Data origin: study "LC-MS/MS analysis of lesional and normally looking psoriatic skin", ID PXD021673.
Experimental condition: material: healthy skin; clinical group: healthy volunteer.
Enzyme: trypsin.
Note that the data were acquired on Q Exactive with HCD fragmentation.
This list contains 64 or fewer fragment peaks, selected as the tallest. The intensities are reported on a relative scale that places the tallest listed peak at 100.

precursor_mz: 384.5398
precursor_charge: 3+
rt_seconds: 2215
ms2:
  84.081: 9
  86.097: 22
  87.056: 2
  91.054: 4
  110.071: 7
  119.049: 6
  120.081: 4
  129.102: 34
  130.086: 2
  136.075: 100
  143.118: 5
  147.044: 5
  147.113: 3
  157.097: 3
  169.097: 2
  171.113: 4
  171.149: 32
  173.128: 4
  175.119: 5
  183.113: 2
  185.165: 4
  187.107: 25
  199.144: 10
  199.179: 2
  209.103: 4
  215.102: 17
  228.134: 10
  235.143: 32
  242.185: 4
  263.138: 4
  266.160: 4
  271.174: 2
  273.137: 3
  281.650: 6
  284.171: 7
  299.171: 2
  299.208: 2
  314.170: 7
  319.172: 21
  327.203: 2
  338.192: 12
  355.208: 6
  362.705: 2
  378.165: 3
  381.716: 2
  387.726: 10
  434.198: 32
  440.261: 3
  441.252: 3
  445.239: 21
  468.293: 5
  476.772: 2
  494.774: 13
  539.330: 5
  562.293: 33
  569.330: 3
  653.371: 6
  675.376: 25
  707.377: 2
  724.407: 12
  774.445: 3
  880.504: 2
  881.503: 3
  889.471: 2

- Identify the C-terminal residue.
  R, that is, arginine.

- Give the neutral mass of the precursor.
  1150.598 Da, i.e. (m/z − 1.00728) × 3.

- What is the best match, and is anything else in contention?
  {"YVDVLKDSGR": "99%"}

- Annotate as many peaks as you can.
  y1 175.119, y3 319.172, y4 434.198, y5 562.293, y5 2+ 281.650, y6 675.376, y6 2+ 338.192, y7 774.445, y7 2+ 387.726, y8 889.471, y8 2+ 445.239, y9 2+ 494.774, b2 263.138, b3 378.165, y5-NH3 2+ 273.137, a2 235.143, internal VD-CO 187.107, internal VD 215.102, internal LK 242.185, internal VDV 314.170, Imm-K-NH3 84.081, Imm-L/I 86.097, Imm-Y 136.075

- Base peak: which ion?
  The ion Imm-Y gives the peak at m/z 136.075; it corresponds to the immonium ion of tyrosine.